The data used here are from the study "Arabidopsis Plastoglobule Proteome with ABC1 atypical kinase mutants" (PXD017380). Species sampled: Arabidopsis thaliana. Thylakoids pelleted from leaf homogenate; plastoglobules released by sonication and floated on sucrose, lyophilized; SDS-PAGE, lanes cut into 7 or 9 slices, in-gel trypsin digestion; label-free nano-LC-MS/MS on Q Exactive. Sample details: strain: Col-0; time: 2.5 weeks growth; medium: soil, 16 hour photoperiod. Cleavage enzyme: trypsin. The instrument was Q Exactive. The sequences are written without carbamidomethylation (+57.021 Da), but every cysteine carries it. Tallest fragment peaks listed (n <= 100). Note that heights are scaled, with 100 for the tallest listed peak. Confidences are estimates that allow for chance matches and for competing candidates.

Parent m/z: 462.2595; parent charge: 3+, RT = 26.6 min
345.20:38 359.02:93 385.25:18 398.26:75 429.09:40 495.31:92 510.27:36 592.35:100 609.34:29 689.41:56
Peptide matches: {"LANPNVSPPPPPGK": "90%"}
PTMs: none
Molecular formula: C63H101N17O18
Calculated mass: 1383.7510 Da
Precursor error: +4.1 ppm
Cleavages seen: 4 of 13
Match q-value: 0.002
Neutral mass: 1383.757 Da
Fragment annotation:
| m/z | ion |
|---|---|
| 592.35 | y6 |
| 689.41 | y7 |
| 345.20 | y7(2+) |
| 510.27 | b5 |
| 609.34 | b6 |